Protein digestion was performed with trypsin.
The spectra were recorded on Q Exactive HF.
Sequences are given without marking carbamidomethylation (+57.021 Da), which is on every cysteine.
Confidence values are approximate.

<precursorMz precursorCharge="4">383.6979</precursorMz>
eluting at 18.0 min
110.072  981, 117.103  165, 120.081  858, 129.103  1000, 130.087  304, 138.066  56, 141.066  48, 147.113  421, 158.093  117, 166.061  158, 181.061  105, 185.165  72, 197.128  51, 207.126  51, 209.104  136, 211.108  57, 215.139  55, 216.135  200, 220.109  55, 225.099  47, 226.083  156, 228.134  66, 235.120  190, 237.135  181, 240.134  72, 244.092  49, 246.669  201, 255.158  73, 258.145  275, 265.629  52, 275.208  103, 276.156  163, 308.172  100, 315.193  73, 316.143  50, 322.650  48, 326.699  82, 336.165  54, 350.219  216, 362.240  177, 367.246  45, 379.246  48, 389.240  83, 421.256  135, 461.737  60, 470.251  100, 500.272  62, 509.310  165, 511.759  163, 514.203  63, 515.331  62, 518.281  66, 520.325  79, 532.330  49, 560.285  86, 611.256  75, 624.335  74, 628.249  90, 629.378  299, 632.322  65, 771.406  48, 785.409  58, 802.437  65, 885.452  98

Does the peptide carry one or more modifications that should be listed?
No, nothing to report.

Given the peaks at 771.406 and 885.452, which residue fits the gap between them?
Peak-to-peak difference 114.046; matches asparagine (N), residue mass 114.043.

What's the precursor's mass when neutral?
By the relation M = (m/z − 1.00728) × 4, M is 1530.762 Da.

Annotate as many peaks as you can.
147.113 (y1), 275.208 (y2), 362.240 (y3), 509.310 (y4), 255.158 (y4++), 624.335 (y5), 771.406 (y6), 885.452 (y7), 511.759 (y8++), 560.285 (y9++), 228.134 (b2), 129.103 (y1-H2O), 130.087 (y1-NH3), 211.108 (b2-NH3), 514.203 (int HNFD), 611.256 (int PHNFD), 110.072 (imm. H), 120.081 (imm. F)

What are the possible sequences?
VQNAPHNFDFSKK
Certainty: 0.99
Other candidates: none close
Looks chimeric with: LVHAVNEIEK (3+), giving 276.156 (y2), 350.219 (b3), 389.240 (y3), 421.256 (b4), 518.281 (y4), 520.325 (b5), 632.322 (y5), 802.437 (y7)